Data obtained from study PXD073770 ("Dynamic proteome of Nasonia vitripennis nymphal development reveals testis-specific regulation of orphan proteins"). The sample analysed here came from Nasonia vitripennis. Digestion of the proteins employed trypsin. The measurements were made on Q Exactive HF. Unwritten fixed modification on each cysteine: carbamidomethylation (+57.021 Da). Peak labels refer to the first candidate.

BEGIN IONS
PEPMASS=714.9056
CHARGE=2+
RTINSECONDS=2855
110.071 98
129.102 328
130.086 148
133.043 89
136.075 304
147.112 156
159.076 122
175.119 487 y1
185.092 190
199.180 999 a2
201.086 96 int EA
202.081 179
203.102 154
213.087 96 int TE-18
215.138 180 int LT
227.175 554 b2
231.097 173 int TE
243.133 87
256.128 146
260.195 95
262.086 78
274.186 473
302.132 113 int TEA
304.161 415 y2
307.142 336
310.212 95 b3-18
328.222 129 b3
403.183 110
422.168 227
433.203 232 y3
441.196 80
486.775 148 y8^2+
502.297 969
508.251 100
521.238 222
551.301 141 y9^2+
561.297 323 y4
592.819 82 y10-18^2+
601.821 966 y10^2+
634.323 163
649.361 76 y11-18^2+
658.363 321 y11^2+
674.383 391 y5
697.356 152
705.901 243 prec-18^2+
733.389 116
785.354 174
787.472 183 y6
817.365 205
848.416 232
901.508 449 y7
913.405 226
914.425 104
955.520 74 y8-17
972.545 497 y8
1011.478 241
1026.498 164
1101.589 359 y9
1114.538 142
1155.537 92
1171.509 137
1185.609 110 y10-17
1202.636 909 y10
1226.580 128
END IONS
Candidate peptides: {"LLTEANLLKEER": 0.99}
PTMs: none | Theoretical neutral mass: 1427.7984 Da | Precursor mass error: -1.2 ppm | Intensity explained: 56% | Bond coverage: 11 of 11 | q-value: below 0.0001 | Source protein: Trichohyalin (100123358, A0A7M7IVG6) | Taxon: Nasonia vitripennis | Residues the ladder does not order: none
Probable co-eluting peptide: TTAEIQNYGFER [z=2] - 203.102 (b2), 403.183 (b4), 508.251 (y4), 785.354 (y6), 1026.498 (y8), 1155.537 (y9), 1226.580 (y10)